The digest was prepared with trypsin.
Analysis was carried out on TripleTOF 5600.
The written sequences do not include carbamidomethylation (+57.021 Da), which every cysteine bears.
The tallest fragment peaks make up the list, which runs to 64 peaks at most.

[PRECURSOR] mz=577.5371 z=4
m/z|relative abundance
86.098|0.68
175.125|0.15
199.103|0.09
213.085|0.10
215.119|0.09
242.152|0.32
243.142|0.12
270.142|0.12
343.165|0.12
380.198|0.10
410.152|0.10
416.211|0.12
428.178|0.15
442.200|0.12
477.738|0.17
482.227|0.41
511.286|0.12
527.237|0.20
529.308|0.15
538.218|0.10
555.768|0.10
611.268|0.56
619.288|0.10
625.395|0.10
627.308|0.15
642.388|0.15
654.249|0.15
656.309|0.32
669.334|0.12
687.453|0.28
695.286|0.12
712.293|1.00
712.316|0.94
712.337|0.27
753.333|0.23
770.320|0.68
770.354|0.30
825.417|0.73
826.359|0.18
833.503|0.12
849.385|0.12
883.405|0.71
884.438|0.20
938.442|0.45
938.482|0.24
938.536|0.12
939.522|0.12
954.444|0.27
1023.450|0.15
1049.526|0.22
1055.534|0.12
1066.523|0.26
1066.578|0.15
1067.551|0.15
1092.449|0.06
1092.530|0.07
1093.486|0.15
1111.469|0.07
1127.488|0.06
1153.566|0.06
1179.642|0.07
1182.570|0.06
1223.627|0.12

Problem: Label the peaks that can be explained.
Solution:
482.227	y3
611.268	y4
712.316	y5
938.482	y7
1066.523	y8
1179.642	y9
213.085	b2
428.178	b4
527.237	b5
770.320	b7
883.405	b8
954.444	b9
695.286	y5-NH3
1049.526	y8-NH3
1111.469	b11-NH3
242.152	int(LQ)
416.211	int(SSLQ)
86.098	imm L/I

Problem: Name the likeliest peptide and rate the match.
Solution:
- DPSQVENLASSLQLITECFR (0.99)

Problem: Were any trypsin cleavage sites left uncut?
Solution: No.